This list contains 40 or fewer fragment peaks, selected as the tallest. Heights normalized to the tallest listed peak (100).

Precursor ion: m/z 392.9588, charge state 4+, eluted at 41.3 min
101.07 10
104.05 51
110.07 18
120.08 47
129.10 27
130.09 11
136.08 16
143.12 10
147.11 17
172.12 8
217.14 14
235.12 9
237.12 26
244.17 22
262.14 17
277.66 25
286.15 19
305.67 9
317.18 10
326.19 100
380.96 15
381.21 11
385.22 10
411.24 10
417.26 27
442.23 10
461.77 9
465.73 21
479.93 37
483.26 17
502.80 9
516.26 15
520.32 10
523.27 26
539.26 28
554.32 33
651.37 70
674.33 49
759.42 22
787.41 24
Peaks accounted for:
ion	m/z
immonium M	104.05
immonium H	110.07
y1-H2O	129.10
y1-NH3	130.09
y1	147.11
a2	217.14
PH internal	235.12
y4++	277.66
y5++	326.19
LRD internal	385.22
y7++	411.24
y3	417.26
y11+++	442.23
y8++	461.77
y12+++	479.93
b4	516.26
y4	554.32
y5	651.37
Sequence: MLRDMTGLPHNRK (confident)
Calculated mass: 1567.8075 Da
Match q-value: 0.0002
Protein: Arf-GAP domain and FG repeat-containing protein 1 (AGFG1, P52594)
Organism: Homo sapiens
Order not fixed by the main ion series: R3-D4, G7-L8, N11-R12

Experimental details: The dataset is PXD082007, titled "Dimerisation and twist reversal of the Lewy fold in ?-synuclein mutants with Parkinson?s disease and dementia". The sample derives from Homo sapiens. Recorded for this sample: material: brain; extract: sarkosyl-insoluble fraction; method: label-free LC-MS/MS, Q Exactive Plus. For digestion, trypsin was used. The method of fragmentation was HCD.